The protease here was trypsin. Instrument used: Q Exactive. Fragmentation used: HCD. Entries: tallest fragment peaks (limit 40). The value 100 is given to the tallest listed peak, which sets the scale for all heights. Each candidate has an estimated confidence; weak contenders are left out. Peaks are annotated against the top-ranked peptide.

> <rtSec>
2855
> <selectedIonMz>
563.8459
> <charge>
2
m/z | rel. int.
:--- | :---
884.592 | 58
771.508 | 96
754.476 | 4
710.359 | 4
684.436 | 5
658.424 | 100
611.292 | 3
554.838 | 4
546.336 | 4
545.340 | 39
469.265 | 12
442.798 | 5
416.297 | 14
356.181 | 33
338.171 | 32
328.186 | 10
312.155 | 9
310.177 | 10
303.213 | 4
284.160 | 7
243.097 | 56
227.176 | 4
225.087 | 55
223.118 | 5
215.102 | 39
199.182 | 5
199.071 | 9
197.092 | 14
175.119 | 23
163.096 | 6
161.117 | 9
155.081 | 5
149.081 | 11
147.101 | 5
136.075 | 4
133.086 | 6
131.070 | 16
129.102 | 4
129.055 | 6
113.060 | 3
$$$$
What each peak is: 658.424 is y5; 771.508 is y6; 884.592 is y7; 243.097 is b2; 225.087 is b2-18; 545.340 is y4; 215.102 is a2; 356.181 is b3; 338.171 is b3-18; 175.119 is y1; 416.297 is y3; 469.265 is b4; 328.186 is a3; 199.182 is internal LL-28; 442.798 is y7^2+; 227.176 is internal LL; 554.838 is parent-18^2+; 754.476 is y6-17; 303.213 is y2
Candidate: [+26.0157]-DTLLLELKR (fairly high, 85%)
Theoretical neutral mass: 1125.6758 Da
Explained intensity: 81%
Cleavages seen: 7 of 8
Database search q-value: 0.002
Precursor neutral mass: 1125.677 Da
Order not shown by the fragments: D1-T2